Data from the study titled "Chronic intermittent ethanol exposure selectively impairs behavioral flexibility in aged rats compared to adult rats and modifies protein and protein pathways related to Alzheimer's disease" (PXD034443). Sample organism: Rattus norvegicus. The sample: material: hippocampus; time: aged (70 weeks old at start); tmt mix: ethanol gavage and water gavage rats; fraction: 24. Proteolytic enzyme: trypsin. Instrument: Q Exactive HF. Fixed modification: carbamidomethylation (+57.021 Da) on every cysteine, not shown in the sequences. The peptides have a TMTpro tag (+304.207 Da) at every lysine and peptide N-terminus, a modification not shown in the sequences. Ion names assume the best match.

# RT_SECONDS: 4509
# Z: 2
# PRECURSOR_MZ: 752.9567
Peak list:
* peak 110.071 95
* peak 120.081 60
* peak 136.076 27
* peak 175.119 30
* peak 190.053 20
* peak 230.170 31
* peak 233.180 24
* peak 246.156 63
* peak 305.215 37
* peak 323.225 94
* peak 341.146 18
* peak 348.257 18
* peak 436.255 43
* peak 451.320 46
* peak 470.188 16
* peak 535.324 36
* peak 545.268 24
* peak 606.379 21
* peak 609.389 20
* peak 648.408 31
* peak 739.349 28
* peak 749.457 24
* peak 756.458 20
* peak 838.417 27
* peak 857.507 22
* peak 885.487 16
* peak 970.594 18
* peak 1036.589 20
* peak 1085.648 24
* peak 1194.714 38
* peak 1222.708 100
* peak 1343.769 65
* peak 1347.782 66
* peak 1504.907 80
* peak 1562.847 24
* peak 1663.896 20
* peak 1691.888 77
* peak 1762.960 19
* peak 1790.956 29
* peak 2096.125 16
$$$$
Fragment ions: {"imm. F": 120.08, "cleaved tag": 305.22, "b1": 436.26, "y1": 451.32, "b2": 535.32, "y3": 609.39, "b3": 648.41, "b4": 749.46, "y4": 756.46, "y5": 857.51, "y6": 970.59, "b7-H2O": 1036.59, "prec": 1504.91}
Best hit: MVLTFSAK
Conf.: high, 99%
Modified residues: only the fixed ones; Chemical formula: C57[13C]14H119N11[15N]4O17S; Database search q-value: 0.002; Source protein: NADH dehydrogenase [ubiquinone] iron-sulfur protein 4, mitochondrial (Ndufs4, Q5XIF3); Species: Rattus norvegicus; Observed mass: 1503.899 Da